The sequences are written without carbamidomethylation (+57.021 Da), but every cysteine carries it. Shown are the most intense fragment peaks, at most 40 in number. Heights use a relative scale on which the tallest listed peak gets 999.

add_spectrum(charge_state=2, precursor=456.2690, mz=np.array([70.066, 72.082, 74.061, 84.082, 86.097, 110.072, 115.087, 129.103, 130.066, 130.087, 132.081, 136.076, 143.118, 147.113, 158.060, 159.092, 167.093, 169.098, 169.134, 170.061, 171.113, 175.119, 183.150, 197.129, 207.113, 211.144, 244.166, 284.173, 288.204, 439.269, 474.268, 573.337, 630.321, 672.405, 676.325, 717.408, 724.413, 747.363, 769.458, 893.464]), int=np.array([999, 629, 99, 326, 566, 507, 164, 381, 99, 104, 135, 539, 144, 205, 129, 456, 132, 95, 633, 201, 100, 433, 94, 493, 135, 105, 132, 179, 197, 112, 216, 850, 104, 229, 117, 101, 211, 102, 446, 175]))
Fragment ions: imm P 70.07, imm V 72.08, imm T 74.06, a2 115.09, y1 175.12, y4 474.27, y5 573.34, y6 672.41, y7 769.46
Proposed peptide: AAPVVTPTR (prob. 99%)
Elemental formula: C40H70N12O12 | Calculated mass: 910.5236 Da | Precursor error: -0.2 ppm | Matched intensity: 37% | From protein: DUF3311 domain-containing protein (SRIMR7_13340, A0ABY3YZA4) | Protein positions: 15-23 | Neutral mass: 910.523 Da | Order taken from the database: T6-T8

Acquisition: Origin (species): Streptomyces rimosus subsp. rimosus. Sample conditions: material: cells. The protein sample was treated with trypsin for digestion. Acquisition was done on Q Exactive HF. Charge deconvolution was applied to those fragments whose charge was readable.